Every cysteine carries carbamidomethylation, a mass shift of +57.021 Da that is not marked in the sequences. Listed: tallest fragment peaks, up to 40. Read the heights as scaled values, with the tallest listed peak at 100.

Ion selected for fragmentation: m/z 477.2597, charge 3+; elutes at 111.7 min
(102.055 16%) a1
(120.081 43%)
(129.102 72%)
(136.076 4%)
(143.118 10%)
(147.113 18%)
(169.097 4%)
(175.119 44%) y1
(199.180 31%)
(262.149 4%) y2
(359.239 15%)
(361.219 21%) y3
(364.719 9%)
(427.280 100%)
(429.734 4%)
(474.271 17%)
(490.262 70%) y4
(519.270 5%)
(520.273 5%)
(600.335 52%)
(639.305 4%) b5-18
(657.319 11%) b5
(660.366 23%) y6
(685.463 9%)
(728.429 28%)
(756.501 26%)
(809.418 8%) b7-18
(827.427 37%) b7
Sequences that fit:
1. ELREELGIEVSR 99%
Modifications: none
Monoisotopic mass: 1428.7573 Da
Precursor mass error: +0.0 ppm
Share of listed intensity explained: 35%
Backbone bonds with an ion: 7 of 11
Source protein: 8-oxo-dGTP diphosphatase (PP_1348, Q88N67)

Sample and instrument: This one is from Pseudomonas putida KT2440. Sample conditions: strain: PaW85 (KT2440 isogenic); material: whole cells; genotype: rluA deletion; medium: M9 glucose + casamino acids; time: mid-log phase. The protease used was trypsin. Recorded on LTQ Orbitrap XL.